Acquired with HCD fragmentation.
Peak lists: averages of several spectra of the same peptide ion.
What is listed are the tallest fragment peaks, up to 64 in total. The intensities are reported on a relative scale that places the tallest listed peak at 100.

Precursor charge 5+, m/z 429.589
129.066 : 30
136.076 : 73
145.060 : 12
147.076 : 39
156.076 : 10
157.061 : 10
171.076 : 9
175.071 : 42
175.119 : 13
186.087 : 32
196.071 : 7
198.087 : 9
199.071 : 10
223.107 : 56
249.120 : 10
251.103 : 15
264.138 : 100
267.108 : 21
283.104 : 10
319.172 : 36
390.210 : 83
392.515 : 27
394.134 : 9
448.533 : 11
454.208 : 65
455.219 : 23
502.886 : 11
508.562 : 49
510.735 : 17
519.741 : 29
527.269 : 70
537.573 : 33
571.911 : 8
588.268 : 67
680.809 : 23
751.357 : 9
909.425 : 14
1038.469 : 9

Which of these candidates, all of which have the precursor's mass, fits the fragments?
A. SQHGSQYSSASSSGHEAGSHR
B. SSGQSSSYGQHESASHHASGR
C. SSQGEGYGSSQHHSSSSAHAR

B, that is, SSGQSSSYGQHESASHHASGR.

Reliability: firm, 99%
Fragment assignments: 264.138 = y5++, 390.210 = y4+, 136.076 = immonium Y, 527.269 = y5+, 588.268 = y11++, 454.208 = y13+++, 223.107 = int SY-CO, 508.562 = y14+++, 175.071 = b2+, 147.076 = a2+, 319.172 = y3+, 537.573 = y15+++, 186.087 = int GQ, 519.741 = y10++, 392.515 = y11+++, 455.219 = y9++, 680.809 = y13++, 267.108 = int HE, 510.735 = y10-H2O++, 251.103 = int SY, 909.425 = y9+, 175.119 = y1+, 145.060 = int SG, 157.061 = b2-H2O+, 1038.469 = y10+, 751.357 = y7+